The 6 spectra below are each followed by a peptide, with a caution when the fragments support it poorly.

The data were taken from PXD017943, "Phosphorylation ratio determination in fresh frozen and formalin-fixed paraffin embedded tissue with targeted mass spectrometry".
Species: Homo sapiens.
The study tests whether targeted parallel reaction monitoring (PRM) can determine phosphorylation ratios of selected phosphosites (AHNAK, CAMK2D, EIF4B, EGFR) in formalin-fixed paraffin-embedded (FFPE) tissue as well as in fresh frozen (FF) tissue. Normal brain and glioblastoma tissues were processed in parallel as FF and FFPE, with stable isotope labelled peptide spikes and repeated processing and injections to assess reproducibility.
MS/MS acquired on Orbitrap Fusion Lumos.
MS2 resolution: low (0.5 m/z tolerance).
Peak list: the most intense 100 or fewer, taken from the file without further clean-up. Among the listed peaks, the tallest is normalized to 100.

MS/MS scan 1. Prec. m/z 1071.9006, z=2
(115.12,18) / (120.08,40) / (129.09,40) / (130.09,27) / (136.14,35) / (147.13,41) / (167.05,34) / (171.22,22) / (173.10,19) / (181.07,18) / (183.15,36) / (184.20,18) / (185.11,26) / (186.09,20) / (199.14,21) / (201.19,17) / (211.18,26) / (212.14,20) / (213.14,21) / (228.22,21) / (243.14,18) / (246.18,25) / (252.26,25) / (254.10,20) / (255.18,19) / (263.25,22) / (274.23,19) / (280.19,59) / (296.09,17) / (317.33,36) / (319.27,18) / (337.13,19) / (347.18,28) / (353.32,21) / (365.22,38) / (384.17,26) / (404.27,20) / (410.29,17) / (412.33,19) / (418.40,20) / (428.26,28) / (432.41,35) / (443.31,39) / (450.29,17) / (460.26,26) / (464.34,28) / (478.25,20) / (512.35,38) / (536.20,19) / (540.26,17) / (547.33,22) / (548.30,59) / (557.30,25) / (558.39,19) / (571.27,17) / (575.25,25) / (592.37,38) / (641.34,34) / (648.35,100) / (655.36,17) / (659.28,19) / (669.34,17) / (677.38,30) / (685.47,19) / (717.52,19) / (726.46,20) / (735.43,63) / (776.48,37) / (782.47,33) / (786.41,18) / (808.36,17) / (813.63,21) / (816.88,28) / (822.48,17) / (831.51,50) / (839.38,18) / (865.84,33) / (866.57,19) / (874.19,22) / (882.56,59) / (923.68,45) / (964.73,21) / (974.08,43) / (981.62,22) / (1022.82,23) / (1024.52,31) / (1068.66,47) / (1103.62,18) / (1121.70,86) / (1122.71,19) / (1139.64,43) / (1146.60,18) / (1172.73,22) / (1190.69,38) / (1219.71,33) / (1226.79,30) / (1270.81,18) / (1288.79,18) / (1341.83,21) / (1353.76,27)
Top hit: ESS(+79.97)PLYS(+79.97)PTFSDS(+79.97)TSAVK, long shot, 35%; alternatively ESS(+79.97)PLYS(+79.97)PTFS(+79.97)DSTSAVK, long shot, 30%; alternatively ESS(+79.97)PLYS(+79.97)PTFSDST(+79.97)SAVK, long shot, 20%; alternatively ES(+79.97)SPLYS(+79.97)PTFSDS(+79.97)TSAVK, long shot, 5%
Labelled peaks (first sequence): 1121.70 = y11-H3PO4; 147.13 = y1; 120.08 = immonium F; 129.09 = y1-H2O; 776.48 = y8-H3PO4; 317.33 = y3; 136.14 = immonium Y; 1219.71 = y11; 1024.52 = y10-H3PO4 or b9-H3PO4; 384.17 = b3; 246.18 = y2; 1022.82 = precursor-H3PO4++; 874.19 = y8; 228.22 = y2-H2O; 199.14 = b2-H2O; 404.27 = y4; 1122.71 = y11-H3PO4 isotope; 659.28 = b6-H3PO4; 655.36 = y6-NH3

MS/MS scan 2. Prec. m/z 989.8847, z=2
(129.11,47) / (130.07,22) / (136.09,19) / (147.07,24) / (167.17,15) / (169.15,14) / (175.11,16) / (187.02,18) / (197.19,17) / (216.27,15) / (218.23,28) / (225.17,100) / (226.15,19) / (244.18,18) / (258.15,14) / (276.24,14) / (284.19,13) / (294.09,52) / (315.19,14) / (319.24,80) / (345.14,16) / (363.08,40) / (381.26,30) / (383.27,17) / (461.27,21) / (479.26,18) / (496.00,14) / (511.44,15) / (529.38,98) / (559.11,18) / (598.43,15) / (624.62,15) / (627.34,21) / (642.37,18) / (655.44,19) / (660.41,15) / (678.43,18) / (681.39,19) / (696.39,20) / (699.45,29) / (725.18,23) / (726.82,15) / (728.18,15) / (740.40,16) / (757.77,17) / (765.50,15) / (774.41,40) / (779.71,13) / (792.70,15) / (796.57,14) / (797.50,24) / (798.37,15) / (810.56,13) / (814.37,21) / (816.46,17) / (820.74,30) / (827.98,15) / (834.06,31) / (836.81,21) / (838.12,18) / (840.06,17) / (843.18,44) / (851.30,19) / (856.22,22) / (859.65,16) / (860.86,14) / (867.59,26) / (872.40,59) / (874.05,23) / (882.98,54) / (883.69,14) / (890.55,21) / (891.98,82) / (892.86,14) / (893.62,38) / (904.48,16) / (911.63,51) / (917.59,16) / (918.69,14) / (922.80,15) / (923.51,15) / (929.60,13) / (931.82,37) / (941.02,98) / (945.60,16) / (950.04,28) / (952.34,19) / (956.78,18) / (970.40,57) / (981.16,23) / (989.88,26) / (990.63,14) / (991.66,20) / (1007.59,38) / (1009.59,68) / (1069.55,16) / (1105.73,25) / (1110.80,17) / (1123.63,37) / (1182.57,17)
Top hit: SHS(+79.97)S(+79.97)PSLNPDTS(+79.97)PITAK, likely, 70%; alternatively SHSS(+79.97)PS(+79.97)LNPDTS(+79.97)PITAK, long shot, 15%; alternatively SHS(+79.97)SPS(+79.97)LNPDTS(+79.97)PITAK, long shot, 10%
Labelled peaks (first sequence): 225.17 = b2; 941.02 = precursor-H3PO4++; 529.38 = y5; 319.24 = y3; 1009.59 = y9; 872.40 = b8-H3PO4; 970.40 = b8; 294.09 = b3-H3PO4; 911.63 = y9-H3PO4; 129.11 = y1-H2O; 774.41 = b13++; 1123.63 = y10; 699.45 = y7-H3PO4; 218.23 = y2; 147.07 = y1; 797.50 = y7; 981.16 = precursor-H2O++; 856.22 = b7; 461.27 = b4-H3PO4; 696.39 = y6; 952.34 = b8-H2O; 559.11 = b4; 678.43 = y6-H2O; 197.19 = a2; 598.43 = y6-H3PO4; 511.44 = y5-H2O; 798.37 = y7 isotope

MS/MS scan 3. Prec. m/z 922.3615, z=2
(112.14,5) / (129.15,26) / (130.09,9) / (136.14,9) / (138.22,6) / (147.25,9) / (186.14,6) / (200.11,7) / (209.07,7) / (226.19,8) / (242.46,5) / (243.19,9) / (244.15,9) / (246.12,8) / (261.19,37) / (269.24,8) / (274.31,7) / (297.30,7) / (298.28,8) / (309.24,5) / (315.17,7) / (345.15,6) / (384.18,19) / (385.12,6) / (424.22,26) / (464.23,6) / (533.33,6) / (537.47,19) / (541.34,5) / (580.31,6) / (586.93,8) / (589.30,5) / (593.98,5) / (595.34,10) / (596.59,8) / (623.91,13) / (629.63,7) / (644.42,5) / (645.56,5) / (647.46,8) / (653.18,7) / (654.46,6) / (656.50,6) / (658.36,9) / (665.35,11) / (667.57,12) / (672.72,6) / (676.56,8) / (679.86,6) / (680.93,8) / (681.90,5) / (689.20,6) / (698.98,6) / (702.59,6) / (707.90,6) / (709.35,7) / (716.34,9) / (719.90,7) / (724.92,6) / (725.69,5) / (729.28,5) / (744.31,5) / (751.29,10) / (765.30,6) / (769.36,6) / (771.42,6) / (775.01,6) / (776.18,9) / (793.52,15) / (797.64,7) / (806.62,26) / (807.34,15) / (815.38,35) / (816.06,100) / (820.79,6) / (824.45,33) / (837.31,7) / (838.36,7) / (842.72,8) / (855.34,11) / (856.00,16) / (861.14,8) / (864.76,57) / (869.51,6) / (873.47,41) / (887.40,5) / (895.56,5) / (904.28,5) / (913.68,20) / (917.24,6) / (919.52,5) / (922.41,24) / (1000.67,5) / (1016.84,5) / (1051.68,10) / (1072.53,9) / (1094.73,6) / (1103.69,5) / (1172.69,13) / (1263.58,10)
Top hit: QADS(+79.97)GS(+79.97)SEEKQLYNK, likely, 65%; alternatively QADS(+79.97)GSS(+79.97)EEKQLYNK, long shot, 25%; alternatively QADSGS(+79.97)S(+79.97)EEKQLYNK, long shot, 5%
Labelled peaks (first sequence): 873.47 = precursor-H3PO4++; 261.19 = y2; 824.45 = b8-H3PO4; 129.15 = y1-H2O; 424.22 = y3; 913.68 = precursor-H2O++; 384.18 = b4-H3PO4; 537.47 = y4; 793.52 = y6; 665.35 = y5; 1051.68 = y8; 136.14 = immonium Y; 147.25 = y1; 243.19 = y2-H2O; 776.18 = b7-NH3; 647.46 = y5-H2O; 298.28 = b3-NH3; 297.30 = b3-H2O; 315.17 = b3; 200.11 = b2; 464.23 = b4-H2O; 385.12 = b4-H3PO4 isotope; 689.20 = b6-NH3; 904.28 = b8-H2O

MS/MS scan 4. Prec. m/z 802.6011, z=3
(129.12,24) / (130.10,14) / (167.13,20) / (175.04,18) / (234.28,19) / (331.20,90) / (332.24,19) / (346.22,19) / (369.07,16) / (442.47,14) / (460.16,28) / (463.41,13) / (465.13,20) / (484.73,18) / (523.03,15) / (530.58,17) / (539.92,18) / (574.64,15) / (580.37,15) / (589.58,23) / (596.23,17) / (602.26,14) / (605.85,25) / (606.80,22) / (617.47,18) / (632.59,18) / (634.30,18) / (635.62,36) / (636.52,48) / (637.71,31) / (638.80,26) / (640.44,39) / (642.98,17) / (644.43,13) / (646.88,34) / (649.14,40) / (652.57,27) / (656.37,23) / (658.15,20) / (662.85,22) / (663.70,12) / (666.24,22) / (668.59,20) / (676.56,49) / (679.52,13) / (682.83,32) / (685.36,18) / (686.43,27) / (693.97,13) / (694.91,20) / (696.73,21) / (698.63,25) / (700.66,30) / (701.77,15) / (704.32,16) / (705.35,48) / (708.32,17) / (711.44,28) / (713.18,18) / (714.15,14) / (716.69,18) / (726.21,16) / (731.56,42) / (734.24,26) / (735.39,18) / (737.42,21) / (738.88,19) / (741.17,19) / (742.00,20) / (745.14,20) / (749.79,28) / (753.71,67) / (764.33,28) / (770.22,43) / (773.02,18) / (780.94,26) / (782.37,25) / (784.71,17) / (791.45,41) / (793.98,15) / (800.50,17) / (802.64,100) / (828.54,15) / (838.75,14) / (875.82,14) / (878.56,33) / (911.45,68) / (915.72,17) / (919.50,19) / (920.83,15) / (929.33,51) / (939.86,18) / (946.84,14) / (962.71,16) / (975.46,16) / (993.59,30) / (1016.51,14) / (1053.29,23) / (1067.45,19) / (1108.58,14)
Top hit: ESEHDSDESS(+79.97)DDDSDSEEPSK, likely, 80%; alternatively ESEHDSDES(+79.97)SDDDSDSEEPSK, long shot, 15%
Labelled peaks (first sequence): 331.20 = y3; 911.45 = b8-H2O; 929.33 = b8; 676.56 = y6; 770.22 = precursor-H3PO4+++; 791.45 = y7; 646.88 = y12-H3PO4++; 878.56 = y8; 993.59 = y9; 460.16 = y4; 782.37 = b7-H2O; 589.58 = y5; 234.28 = y2; 346.22 = b3; 685.36 = b6; 800.50 = b7; 975.46 = y9-H2O; 962.71 = y17++; 580.37 = b5-H2O; 1108.58 = y10; 1016.51 = b9

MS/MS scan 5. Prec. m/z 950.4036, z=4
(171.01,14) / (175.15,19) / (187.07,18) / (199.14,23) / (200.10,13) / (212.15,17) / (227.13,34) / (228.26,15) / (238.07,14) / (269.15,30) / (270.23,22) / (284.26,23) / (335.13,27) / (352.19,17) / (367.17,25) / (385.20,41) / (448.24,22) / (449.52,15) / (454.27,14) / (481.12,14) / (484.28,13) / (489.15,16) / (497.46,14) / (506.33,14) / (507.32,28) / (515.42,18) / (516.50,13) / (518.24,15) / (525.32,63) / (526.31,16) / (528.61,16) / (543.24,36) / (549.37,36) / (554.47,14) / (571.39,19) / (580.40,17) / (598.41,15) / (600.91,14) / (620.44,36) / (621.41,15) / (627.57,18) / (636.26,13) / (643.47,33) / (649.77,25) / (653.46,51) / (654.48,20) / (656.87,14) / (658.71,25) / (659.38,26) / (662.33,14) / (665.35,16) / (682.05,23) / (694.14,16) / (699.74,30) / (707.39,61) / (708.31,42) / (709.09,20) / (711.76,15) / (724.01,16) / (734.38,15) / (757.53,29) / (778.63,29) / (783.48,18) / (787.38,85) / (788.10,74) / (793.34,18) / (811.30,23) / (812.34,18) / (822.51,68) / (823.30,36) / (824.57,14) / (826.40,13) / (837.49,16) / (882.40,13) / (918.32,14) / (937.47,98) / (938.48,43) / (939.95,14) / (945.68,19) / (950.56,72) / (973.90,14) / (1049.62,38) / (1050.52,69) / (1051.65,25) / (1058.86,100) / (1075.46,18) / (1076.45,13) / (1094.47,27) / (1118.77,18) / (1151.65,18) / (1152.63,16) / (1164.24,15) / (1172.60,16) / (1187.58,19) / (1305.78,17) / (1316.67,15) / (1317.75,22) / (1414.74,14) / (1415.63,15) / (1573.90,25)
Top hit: LAS(+79.97)PS(+79.97)GSTSS(+79.97)GLEVVAPEGTSAPGGGPGTLDDSATIC(+57.02)R, long shot, 25%; alternatively LAS(+79.97)PS(+79.97)GSTS(+79.97)SGLEVVAPEGTSAPGGGPGTLDDSATIC(+57.02)R, long shot, 25%; alternatively LAS(+79.97)PS(+79.97)GST(+79.97)SSGLEVVAPEGTSAPGGGPGTLDDSATIC(+57.02)R, long shot, 10%; alternatively LAS(+79.97)PS(+79.97)GS(+79.97)TSSGLEVVAPEGTSAPGGGPGTLDDSATIC(+57.02)R, long shot, 10%
Labelled peaks (first sequence): 1058.86 = y22++; 937.47 = y8; 787.38 = y16++; 1050.52 = y9; 822.51 = y7; 707.39 = y6; 653.46 = y12++; 938.48 = y8 isotope; 549.37 = y4; 620.44 = y5; 643.47 = b12++; 335.13 = y2; 1051.65 = y9 isotope; 1573.90 = y16; 682.05 = y13++; 448.24 = y3; 1187.58 = b12-H3PO4; 175.15 = y1; 945.68 = y20++; 1151.65 = y10; 352.19 = b3; 1152.63 = y10 isotope; 621.41 = y5 isotope; 1415.63 = b14-H3PO4; 518.24 = b5-H3PO4; 662.33 = b7-H3PO4

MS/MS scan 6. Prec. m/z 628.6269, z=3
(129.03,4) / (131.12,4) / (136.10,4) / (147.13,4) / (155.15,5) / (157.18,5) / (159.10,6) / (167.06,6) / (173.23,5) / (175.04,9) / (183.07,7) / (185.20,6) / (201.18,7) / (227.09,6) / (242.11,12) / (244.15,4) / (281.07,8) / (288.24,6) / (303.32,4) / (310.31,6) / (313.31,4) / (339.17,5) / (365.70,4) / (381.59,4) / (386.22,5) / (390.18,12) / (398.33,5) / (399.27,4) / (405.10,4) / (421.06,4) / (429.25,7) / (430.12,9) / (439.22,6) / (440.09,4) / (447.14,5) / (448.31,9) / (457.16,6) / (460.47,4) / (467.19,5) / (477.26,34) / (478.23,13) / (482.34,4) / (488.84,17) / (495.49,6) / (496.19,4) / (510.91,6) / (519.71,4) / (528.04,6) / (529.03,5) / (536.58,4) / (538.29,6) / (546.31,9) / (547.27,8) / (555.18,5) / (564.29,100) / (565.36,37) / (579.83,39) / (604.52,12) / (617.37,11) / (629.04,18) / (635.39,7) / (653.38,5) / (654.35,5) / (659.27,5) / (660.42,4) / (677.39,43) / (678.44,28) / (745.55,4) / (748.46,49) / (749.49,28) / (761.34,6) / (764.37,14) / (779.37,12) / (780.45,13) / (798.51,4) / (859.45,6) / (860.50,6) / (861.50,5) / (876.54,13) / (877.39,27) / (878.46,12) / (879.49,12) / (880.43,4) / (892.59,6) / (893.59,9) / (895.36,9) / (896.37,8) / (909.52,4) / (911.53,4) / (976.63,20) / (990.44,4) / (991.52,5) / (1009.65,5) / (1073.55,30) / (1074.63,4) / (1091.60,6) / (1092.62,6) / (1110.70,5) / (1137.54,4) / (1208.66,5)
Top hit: WGPGSS(+79.97)VGSLQALSSSQR, likely, 65%; alternatively WGPGS(+79.97)SVGSLQALSSSQR, long shot, 25%; alternatively WGPGSSVGS(+79.97)LQALSSSQR, long shot, 10%
Labelled peaks (first sequence): 564.29 = y5; 748.46 = y7; 677.39 = y6; 565.36 = y5 isotope; 477.26 = y4; 749.49 = y7 isotope; 877.39 = b9-H2O; 478.23 = y4 isotope; 876.54 = y8; 878.46 = b9-H2O isotope; 604.52 = b12++; 390.18 = y3; 895.36 = b9; 448.31 = b9++; 175.04 = y1; 546.31 = y5-H2O; 859.45 = y8-NH3; 653.38 = b7-H3PO4; 398.33 = b4; 157.18 = y1-H2O; 467.19 = b5-H2O; 303.32 = y2; 244.15 = b2; 990.44 = b10-H2O